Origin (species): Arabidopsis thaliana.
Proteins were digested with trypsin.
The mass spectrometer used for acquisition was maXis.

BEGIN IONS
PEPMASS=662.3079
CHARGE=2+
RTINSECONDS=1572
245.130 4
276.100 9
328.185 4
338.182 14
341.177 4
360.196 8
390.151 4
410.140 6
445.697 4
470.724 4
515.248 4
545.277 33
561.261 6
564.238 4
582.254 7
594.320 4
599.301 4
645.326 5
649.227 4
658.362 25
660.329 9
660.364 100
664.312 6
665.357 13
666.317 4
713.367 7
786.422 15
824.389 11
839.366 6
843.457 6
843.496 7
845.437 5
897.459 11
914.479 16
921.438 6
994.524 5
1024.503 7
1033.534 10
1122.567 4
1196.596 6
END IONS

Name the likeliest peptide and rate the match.
#1 DFM(ox)QQIGQGQR (very high)

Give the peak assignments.
y3 = 360.196; y5 = 545.277; y6 = 658.362; y7 = 786.422; y8 = 914.479; b3 = 410.140; y8-NH3 = 897.459; b5-NH3 = 649.227

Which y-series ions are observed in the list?
y3, y5, y6, y7 and y8.